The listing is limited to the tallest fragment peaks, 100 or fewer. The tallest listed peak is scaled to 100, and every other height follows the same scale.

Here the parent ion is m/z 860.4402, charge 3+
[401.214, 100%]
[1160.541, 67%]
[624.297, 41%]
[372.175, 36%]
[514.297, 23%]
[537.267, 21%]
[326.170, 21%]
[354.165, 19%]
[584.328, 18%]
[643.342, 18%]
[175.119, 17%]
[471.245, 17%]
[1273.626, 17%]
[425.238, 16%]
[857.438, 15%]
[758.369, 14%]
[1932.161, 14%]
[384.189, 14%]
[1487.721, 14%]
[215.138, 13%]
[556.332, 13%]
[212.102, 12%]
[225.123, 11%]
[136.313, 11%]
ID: ELEVISPNPLDVISTN(+0.98)VN(+0.98)EIPER (0.95)
Mods: deamidation on N16 and deamidation on N18; Elemental formula: C112H183N27O42; Precursor mass error: -1.0 ppm; Protein match: Hemicentin-1 (HMCN1, A0A2B4SKM3); Species: Stylophora pistillata; Neutral mass: 2578.299 Da
Ions assigned: y1 175.119; PN internal 212.102; a2 215.138; b2-H2O 225.123; PLD internal 326.170; b3-H2O 354.165; b3 372.175; y3-NH3 384.189; y3 401.214; PLDV internal 425.238; b4 471.245; y4 514.297; PNPLD internal 537.267; a5 556.332; b5 584.328; y5 643.342; y6 758.369; y7 857.438; y10 1160.541; y11 1273.626; y13 1487.721

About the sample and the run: The material is from Stylophora pistillata. Bleached skeletal powder cross-linked with BS3 (5 or 10 mM), decalcified in 0.5 M EDTA into soluble and insoluble fractions, SDS-PAGE stacked, in-gel trypsin digestion; C18 reversed-phase LC-MS/MS on Q Exactive HF, cross-link search. Recorded for this sample: material: skeleton (cleaned skeletal powder); treatment: BS3 cross-linking; extract: EDTA-soluble skeletal organic matrix. Protein digestion was performed with trypsin. The mass spectrometer was Q Exactive HF.